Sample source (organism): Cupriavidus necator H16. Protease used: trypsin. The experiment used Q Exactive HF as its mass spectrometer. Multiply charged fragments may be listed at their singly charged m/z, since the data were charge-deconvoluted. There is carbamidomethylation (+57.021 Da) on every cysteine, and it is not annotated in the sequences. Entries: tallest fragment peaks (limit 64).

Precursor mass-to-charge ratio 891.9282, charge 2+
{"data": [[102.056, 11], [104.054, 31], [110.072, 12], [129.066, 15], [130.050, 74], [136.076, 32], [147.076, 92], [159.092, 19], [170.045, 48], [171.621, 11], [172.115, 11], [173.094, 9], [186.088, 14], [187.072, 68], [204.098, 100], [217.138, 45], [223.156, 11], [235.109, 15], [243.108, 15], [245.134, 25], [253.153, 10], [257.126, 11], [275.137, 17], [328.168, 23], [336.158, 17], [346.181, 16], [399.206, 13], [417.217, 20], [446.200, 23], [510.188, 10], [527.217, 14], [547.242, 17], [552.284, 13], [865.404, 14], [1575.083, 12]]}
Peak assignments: y1 +Q (147.076), y2 +G (204.098), y3 +A (275.137), y6 +GGG (446.200), y7 +T (547.242), b2 +ML (245.134), b3 +T (346.181), b4 +A (417.217), y1-H2O (129.066), y1-NH3 (130.050), y2-H2O (186.088), y2-NH3 (187.072), y3-H2O (257.126), b3-H2O (328.168), b4-H2O (399.206), a2 (217.138), int. TA (173.094), int. AY (235.109), int. GGGA (243.108), int. TAY (336.158), imm. M (104.054), imm. Y (136.076), imm. W (159.092)
Candidate peptides:
1. MLTAYVWGLSNTGGGAGQ [strong, 90%]
Chemical formula: C78H119N21O25S
Theoretical neutral mass: 1781.8407 Da
Share of listed intensity explained: 80%
Cleavages seen: 8 of 17
Organism: Cupriavidus necator